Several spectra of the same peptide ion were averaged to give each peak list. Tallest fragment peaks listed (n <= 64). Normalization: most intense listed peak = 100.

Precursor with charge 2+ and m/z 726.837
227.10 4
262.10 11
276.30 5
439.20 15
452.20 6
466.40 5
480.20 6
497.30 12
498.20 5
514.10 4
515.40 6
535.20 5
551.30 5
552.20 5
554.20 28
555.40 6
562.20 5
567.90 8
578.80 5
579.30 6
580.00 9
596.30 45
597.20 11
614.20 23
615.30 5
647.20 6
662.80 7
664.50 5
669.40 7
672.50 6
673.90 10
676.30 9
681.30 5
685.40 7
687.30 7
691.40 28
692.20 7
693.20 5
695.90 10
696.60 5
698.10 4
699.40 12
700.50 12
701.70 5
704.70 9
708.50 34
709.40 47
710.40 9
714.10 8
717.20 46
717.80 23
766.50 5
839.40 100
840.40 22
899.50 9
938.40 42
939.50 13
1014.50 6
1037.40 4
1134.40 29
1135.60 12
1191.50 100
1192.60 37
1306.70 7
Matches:
1) TC[Carbamidomethyl]GPVVLGDDYEK (confident, 99%)
Elemental formula: C62H97N15O23S | Calculated monoisotopic mass: 1451.6602 Da | Residues whose order the peaks leave open: L7-G8
Peak assignments: y7+ = 839.40, y11+ = 1191.50, b7-H2O+ = 709.40, y11++ or b6-H2O+ = 596.30, y8+ = 938.40, y11+ M+1 = 1192.60, y10+ = 1134.40, y4+ = 554.20, b6+ = 614.20, p-H2O++ = 717.80, y7+ M+1 = 840.40, y3+ = 439.20, y8+ M+1 = 939.50, b5-H2O+ = 497.30, a7+ = 699.40, y10+ M+1 = 1135.60, b2+ = 262.10, b7-H2O+ M+1 = 710.40, b9+ = 899.50, y12++ = 676.30, y10++ = 567.90, y5+ = 669.40, b12+ = 1306.70, b10+ = 1014.50, y2+ = 276.30, b6+ M+1 = 615.30, b8-H2O+ = 766.50, b5-H2O+ M+1 = 498.20, y9+ = 1037.40

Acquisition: The sample material stems from Schizosaccharomyces pombe. Fragmented using CID. Fragments were measured at unit resolution, so match them within 0.5 m/z.